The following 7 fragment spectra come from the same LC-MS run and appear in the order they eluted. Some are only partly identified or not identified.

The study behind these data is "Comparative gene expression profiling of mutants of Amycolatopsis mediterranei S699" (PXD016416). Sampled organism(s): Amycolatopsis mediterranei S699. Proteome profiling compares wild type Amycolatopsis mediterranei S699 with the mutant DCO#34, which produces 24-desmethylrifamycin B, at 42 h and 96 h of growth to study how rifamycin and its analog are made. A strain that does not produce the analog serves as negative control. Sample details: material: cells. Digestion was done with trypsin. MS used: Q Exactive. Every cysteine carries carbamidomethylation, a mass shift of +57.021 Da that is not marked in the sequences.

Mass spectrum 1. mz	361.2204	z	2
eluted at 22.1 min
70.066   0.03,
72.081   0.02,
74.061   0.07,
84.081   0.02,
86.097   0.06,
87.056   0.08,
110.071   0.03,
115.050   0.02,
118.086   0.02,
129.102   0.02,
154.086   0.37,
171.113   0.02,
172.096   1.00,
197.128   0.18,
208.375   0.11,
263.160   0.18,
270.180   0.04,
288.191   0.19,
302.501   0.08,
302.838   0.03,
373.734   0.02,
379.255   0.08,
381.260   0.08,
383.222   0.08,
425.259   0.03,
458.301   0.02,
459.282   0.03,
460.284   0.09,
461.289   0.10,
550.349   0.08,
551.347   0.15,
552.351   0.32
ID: no peptide assigned

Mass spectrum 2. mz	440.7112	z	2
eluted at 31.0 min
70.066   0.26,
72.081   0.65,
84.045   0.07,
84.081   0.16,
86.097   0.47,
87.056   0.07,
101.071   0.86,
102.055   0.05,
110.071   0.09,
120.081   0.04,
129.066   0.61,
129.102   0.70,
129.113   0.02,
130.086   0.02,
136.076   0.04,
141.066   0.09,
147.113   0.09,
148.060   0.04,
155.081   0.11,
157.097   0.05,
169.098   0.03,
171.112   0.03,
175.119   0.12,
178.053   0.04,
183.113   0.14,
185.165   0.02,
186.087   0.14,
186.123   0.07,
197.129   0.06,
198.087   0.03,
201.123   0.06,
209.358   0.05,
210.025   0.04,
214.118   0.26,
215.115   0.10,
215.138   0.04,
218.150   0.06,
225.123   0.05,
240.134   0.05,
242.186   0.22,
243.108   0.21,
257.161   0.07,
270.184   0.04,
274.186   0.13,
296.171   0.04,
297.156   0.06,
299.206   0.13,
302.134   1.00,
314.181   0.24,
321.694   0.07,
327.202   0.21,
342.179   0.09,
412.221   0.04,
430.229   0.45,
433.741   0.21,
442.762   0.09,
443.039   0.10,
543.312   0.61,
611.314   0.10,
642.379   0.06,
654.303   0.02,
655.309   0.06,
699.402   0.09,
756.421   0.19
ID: no confident match

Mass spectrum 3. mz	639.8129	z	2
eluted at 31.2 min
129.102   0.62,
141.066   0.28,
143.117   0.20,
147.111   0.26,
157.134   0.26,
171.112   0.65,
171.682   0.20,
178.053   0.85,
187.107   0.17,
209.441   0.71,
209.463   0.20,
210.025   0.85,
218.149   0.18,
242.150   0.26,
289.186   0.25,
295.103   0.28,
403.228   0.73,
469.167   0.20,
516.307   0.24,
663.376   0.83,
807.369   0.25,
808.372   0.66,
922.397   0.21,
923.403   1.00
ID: no confident match

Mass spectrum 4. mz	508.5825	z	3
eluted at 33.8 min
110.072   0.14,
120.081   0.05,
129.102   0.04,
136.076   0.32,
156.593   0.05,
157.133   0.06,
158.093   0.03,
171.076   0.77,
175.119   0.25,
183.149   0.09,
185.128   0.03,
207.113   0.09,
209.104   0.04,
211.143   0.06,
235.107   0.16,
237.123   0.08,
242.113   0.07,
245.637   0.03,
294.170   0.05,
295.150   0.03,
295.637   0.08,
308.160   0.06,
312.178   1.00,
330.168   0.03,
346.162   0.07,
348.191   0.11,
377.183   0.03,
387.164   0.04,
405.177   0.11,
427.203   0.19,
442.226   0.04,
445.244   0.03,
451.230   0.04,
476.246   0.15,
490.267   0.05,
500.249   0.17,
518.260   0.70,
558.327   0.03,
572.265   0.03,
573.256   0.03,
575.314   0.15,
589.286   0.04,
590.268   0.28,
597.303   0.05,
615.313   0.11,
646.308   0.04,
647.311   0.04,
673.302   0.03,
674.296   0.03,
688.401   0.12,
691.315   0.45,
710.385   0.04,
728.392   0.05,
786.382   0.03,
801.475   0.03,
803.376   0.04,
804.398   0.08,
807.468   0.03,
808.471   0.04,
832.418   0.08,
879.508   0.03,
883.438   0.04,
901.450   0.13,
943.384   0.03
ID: unidentified

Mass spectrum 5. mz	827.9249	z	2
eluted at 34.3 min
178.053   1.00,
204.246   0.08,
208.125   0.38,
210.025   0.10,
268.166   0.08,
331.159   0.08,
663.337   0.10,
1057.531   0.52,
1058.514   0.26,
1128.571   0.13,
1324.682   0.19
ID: TAGTPVAPEASGIGEAAR 60%
Assigned peaks:
178.053   1.00 = unknown,
204.246   0.08 = unknown,
208.125   0.38 = unknown,
210.025   0.10 = unknown,
268.166   0.08 = PVA internal,
331.159   0.08 = b4,
663.337   0.10 = unknown,
1057.531   0.52 = y11,
1058.514   0.26 = unknown,
1128.571   0.13 = y12,
1324.682   0.19 = y14

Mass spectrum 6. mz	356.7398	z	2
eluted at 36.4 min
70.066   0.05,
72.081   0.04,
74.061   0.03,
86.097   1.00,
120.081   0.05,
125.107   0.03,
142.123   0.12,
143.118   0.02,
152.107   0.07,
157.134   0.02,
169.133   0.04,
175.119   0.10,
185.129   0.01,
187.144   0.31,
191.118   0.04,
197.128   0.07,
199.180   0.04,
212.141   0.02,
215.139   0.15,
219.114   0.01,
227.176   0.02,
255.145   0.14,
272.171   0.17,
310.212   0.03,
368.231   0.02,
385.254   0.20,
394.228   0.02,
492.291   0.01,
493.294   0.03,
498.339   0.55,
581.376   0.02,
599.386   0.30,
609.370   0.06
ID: unassigned

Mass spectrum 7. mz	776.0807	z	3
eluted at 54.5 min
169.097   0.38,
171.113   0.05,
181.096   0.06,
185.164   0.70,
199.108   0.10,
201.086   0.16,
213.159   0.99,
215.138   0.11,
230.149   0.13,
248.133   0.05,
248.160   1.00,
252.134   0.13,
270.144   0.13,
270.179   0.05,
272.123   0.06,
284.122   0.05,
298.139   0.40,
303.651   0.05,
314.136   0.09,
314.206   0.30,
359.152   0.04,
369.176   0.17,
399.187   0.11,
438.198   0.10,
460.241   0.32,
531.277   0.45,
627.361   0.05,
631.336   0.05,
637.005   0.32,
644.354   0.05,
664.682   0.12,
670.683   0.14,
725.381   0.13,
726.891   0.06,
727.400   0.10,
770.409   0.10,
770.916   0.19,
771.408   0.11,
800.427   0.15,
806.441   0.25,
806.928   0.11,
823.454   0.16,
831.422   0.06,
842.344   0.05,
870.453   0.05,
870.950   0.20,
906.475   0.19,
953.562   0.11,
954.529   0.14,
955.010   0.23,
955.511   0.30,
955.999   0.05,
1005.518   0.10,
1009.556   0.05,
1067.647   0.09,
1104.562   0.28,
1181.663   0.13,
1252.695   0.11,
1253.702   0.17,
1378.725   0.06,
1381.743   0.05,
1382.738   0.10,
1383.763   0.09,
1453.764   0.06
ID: unidentified